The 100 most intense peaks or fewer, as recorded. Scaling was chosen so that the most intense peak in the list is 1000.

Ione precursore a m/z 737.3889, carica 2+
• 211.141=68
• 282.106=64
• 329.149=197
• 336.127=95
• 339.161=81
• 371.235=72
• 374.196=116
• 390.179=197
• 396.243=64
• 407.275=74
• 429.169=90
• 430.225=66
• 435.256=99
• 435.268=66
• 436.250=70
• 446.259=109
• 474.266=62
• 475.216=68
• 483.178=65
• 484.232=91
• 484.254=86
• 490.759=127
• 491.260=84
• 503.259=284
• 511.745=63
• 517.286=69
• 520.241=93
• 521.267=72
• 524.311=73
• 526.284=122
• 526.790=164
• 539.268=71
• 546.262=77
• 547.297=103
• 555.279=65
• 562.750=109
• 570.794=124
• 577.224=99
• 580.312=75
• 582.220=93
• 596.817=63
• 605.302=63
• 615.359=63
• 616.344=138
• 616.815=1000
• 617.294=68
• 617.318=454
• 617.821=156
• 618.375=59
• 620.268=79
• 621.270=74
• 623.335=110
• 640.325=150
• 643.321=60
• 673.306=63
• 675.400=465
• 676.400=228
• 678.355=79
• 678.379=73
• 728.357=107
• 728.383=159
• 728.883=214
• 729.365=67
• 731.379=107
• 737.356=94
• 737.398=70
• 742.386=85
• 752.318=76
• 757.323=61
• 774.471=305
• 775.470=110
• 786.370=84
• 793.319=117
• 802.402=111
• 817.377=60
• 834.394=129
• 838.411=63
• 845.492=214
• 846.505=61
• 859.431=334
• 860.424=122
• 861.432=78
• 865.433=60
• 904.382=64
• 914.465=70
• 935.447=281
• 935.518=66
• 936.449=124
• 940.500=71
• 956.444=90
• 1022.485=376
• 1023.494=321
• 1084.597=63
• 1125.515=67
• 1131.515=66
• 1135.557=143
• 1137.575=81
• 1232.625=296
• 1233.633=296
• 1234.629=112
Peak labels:
390.179  y3
503.259  y4
616.344  y5
802.402  y7
859.431  y8
430.225  y8^2+
1022.485  y9
511.745  y9^2+
1135.557  y10
1232.625  y11
616.815  y11^2+
615.359  b5
1084.597  b10
435.256  b4-17
728.383  parent-18^2+
728.883  parent-17^2+
435.268  int AIIH
617.294  int PIYGDA
617.318  y11^2+ isotope
617.821  y11^2+ 2nd isotope
1023.494  y9 isotope
1233.633  y11 isotope
1234.629  y11 2nd isotope
Rank 1: QLPIYGDAIIHAY (0.99)
Calculated monoisotopic mass: 1472.7664 Da | Precursor mass error: -2.1 ppm | Explained intensity: 40% | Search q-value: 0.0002 | From protein: Unconventional myosin-Vc (MYO5C, Q9NQX4) | Position in protein: 113-125 | Taxon: Homo sapiens | Neutral mass: 1472.763 Da | Peptide ends: one end was not made by the enzyme

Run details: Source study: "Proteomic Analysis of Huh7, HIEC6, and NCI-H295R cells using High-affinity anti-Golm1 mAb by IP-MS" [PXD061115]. The biological material was derived from Homo sapiens. Conditions of this sample: strain: NCI-H295R; treatment: control IgG pull-down; extract: immunoprecipitation. The proteins underwent trypsin digestion. These spectra were measured on Bruker Daltonics timsTOF series.